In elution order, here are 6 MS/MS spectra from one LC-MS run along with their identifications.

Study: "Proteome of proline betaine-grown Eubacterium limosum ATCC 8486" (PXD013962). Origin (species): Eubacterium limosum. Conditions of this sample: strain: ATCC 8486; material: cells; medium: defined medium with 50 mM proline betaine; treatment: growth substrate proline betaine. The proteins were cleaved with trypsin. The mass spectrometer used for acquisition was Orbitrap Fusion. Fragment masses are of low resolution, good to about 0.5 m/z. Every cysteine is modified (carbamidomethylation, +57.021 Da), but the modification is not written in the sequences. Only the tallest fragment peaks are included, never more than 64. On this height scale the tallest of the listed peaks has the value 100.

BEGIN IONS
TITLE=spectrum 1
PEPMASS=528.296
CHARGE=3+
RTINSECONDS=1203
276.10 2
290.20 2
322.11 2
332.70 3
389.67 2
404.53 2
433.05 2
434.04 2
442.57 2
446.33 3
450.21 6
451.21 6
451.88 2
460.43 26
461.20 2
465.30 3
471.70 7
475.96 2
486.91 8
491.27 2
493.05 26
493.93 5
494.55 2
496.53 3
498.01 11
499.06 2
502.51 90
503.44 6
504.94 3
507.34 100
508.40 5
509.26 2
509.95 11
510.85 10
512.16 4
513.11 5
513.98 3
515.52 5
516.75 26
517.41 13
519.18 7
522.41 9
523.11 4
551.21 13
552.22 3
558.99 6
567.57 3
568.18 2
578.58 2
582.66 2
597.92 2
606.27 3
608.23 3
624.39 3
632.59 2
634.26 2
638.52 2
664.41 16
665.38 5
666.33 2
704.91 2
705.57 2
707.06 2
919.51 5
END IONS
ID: GIHKPVSSIITQM[+15.9949]R, probability 99%
Modified residues: oxidation on M13
Bonds covered: 4 of 13
Precursor neutral mass: 1581.866 Da
Fragment ions: 460.43 = b9^2, 516.75 = b10^2 or y9-H2O^2, 664.41 = y5, 551.21 = y4, 522.41 = precursor-H2O^3, 450.21 = y3, 665.38 = y5 iso1, 919.51 = b9, 552.22 = y4 iso1, 567.57 = b11^2, 707.06 = y12^2

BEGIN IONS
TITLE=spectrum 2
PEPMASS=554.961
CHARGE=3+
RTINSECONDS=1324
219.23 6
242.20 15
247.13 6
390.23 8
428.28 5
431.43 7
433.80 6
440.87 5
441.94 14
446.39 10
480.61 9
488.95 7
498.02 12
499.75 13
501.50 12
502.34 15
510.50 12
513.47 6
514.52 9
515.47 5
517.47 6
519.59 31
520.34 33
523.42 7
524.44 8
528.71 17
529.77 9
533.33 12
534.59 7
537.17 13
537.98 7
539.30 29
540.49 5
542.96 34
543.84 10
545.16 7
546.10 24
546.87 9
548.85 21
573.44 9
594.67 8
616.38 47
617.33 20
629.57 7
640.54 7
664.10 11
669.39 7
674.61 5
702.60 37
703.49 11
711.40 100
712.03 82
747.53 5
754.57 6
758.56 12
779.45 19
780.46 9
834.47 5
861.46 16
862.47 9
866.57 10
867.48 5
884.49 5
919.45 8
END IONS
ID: IKPGSADQSYGIEVAK, probability 90%
Modified residues: none
Bonds covered: 6 of 15
Precursor neutral mass: 1661.861 Da
Fragment ions: 711.40 = y14^2, 616.38 = y6, 702.60 = y14-H2O^2, 617.33 = y6 iso1, 779.45 = y7, 242.20 = b2, 498.02 = y9^2, 866.57 = y8, 446.39 = y4, 780.46 = y7 iso1, 390.23 = y7^2 or b8-H2O^2, 524.44 = b10^2, 669.39 = b7, 884.49 = b9, 428.28 = y4-H2O

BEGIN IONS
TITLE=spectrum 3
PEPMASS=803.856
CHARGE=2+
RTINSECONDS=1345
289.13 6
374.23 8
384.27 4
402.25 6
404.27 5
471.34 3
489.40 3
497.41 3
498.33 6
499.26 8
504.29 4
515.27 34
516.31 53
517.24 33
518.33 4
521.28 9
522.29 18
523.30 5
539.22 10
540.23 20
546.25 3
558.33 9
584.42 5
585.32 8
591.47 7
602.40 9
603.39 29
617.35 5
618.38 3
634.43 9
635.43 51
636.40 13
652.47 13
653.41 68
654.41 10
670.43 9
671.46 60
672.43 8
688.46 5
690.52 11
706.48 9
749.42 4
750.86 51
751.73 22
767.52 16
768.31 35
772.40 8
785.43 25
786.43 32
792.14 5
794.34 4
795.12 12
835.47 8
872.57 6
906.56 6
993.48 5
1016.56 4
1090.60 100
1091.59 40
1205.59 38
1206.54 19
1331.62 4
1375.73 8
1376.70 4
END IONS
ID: ACGIDPSAEDTDVTR, probability 99%
Modified residues: only the fixed ones
Bonds covered: 11 of 14
Precursor neutral mass: 1605.697 Da
Fragment ions: 1090.60 = y10, 1091.59 = y10 iso1, 1205.59 = y11, 768.31 = y14^2, 603.39 = y11^2, 1206.54 = y11 iso1, 795.12 = precursor-H2O^2, 706.48 = y6, 835.47 = y7, 772.40 = b8, 1375.73 = y13, 499.26 = b5-H2O, 374.23 = a4, 591.47 = y5, 289.13 = b3, 906.56 = y8, 402.25 = b4, 993.48 = y9, 384.27 = b4-H2O, 1331.62 = b13, 1016.56 = b10, 1376.70 = y13 iso1, 497.41 = y9^2, 489.40 = a5

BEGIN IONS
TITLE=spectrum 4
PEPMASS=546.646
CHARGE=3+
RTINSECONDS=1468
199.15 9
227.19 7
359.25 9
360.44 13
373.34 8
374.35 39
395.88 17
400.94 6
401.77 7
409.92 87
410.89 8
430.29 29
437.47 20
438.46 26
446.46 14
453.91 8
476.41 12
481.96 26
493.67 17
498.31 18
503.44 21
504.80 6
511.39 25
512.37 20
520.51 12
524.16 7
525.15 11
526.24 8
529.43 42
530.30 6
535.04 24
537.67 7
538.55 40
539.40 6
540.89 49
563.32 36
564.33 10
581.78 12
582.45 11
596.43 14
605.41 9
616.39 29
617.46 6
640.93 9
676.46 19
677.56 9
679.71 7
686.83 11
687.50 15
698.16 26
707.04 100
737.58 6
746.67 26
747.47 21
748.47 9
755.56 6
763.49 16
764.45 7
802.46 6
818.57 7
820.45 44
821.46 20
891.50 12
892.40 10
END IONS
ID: KHPLTGIAGSLSESIK, probability 99%
Modified residues: none
Bonds covered: 7 of 15
Precursor neutral mass: 1636.916 Da
Fragment ions: 409.92 = b8^2, 540.89 = precursor-H2O^3, 820.45 = y8, 529.43 = b11-H2O^2, 538.55 = b11^2, 374.35 = b7^2, 563.32 = y5, 616.39 = b6-H2O, 438.46 = b9^2, 746.67 = b15^2 or y15-H2O^2, 481.96 = b10^2, 821.46 = y8 iso1, 676.46 = y6, 763.49 = y7, 446.46 = y9^2, 891.50 = y9, 476.41 = b4 or y4, 581.78 = y12^2 or b12^2, 686.83 = y14^2, 564.33 = y5 iso1, 677.56 = y6 iso1, 818.57 = b8, 764.45 = y7 iso1, 755.56 = y15^2, 617.46 = b6-H2O iso1, 400.94 = b8-H2O^2, 802.46 = y8-H2O, 737.58 = b15-H2O^2

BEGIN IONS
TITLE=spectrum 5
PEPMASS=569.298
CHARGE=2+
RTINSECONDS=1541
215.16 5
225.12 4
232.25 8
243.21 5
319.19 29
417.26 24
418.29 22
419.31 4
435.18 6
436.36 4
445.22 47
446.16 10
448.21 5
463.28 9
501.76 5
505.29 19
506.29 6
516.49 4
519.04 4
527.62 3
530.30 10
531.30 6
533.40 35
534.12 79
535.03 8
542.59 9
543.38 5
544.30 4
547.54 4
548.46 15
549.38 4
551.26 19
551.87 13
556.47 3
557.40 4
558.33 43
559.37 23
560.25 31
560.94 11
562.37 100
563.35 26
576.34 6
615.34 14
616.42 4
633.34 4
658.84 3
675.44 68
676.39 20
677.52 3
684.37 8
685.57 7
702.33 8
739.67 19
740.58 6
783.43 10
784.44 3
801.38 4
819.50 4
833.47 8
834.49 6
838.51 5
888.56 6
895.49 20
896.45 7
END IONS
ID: ELGYLGSVSGR, probability 99%
Modified residues: none
Bonds covered: 8 of 10
Precursor neutral mass: 1136.581 Da
Fragment ions: 562.37 = y6, 675.44 = y7, 445.22 = b4-H2O, 558.33 = b5-H2O, 560.25 = precursor-H2O^2, 319.19 = y3, 563.35 = y6 iso1, 418.29 = y4, 895.49 = y9, 676.39 = y7 iso1, 505.29 = y5, 615.34 = b6-H2O, 446.16 = b4-H2O iso1, 463.28 = b4, 232.25 = y2, 702.33 = b7-H2O, 896.45 = y9 iso1, 576.34 = b5, 506.29 = y5 iso1, 888.56 = b9-H2O, 435.18 = a4, 243.21 = b2, 838.51 = y8, 419.31 = y4 iso1, 801.38 = b8-H2O, 616.42 = b6-H2O iso1, 633.34 = b6, 225.12 = b2-H2O, 819.50 = b8

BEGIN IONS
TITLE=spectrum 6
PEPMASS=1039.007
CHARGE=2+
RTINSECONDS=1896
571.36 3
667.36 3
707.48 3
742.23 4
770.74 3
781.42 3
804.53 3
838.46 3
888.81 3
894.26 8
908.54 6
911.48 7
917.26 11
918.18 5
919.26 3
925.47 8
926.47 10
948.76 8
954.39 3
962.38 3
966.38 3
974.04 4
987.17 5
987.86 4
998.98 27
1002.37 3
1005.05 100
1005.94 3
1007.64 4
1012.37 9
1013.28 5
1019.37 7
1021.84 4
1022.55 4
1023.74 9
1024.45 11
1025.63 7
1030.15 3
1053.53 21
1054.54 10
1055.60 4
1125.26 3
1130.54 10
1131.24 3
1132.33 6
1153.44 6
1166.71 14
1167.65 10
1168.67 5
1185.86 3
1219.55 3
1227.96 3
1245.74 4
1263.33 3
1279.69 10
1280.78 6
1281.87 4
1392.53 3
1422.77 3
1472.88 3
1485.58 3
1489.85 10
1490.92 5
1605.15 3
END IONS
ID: MIGGDNPILIQSMTNTDTR, probability 99%
Modified residues: none
Bonds covered: 8 of 18
Precursor neutral mass: 2075.999 Da
Fragment ions: 1053.53 = y9, 1166.71 = y10, 917.26 = y17^2, 1279.69 = y11, 1489.85 = y13, 1054.54 = y9 iso1, 1167.65 = y10 iso1, 925.47 = y8, 911.48 = b9, 1280.78 = y11 iso1, 1490.92 = y13 iso1, 1007.64 = b10-NH3, 667.36 = b7-H2O, 571.36 = b6-NH3, 1472.88 = y13-NH3, 838.46 = y7, 707.48 = y6, 1030.15 = precursor-H2O^2, 781.42 = b8-NH3